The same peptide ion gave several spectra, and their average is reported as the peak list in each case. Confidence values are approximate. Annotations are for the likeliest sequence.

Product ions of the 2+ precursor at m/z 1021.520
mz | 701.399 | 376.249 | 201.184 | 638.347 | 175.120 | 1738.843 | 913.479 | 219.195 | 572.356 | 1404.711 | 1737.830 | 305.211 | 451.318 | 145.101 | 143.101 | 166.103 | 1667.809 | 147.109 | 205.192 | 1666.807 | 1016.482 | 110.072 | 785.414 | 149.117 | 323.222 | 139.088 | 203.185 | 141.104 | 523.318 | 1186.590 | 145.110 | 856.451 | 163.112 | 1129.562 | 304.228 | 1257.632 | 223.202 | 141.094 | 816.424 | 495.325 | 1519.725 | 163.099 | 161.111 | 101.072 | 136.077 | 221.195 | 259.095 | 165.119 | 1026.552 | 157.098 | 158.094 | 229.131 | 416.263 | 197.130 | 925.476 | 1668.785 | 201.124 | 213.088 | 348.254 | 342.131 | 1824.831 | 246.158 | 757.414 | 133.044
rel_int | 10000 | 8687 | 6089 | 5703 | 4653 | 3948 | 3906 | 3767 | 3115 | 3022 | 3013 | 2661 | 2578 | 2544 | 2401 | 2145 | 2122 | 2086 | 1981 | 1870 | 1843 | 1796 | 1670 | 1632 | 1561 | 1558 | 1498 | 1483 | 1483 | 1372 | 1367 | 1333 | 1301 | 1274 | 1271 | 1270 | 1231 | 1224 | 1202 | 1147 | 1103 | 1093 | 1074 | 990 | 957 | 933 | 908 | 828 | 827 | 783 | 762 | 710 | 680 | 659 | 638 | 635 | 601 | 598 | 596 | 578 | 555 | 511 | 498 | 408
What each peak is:
- y1+, 175.120
- y2+, 246.158
- y4+, 416.263
- y6+, 572.356
- y7+, 701.399
- y8+, 816.424
- y9+, 913.479
- y10+, 1026.552
- y11+, 1186.590
- y12+, 1257.632
- y13+, 1404.711
- y14+, 1519.725
- y15+, 1666.807
- b1+, 376.249
- b2+, 523.318
- b3+, 638.347
- b4+, 785.414
- b5+, 856.451
- b6+, 1016.482
- b7+, 1129.562
- y1-NH3+, 158.094
- y2-NH3+, 229.131
- a1+, 348.254
- a2+, 495.325
- a4+, 757.414
- internal GV, 157.098
- internal PN(+0.98), 213.088
- internal PN(+0.98)E, 342.131
- Imm-C(cam), 133.044
- whole tag, 305.211
- y15+ isotope, 1667.809
- y15+ 2nd isotope, 1668.785
Likeliest peptide: (+304.21)-AFDFAC(+57.02)LPN(+0.98)EGVGLAR
Reliability: 99%
Could also be: none close
PTMs: an iTRAQ 8-plex tag on the N-terminus, carbamidomethylation on C6 and deamidation on N9 | Monoisotopic mass: 2041.0246 Da | Matched intensity: 55% | Organism: Escherichia coli | Order not shown by the fragments: G11-V12, G13-L14

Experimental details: organism=Escherichia coli. Acquired with HCD fragmentation.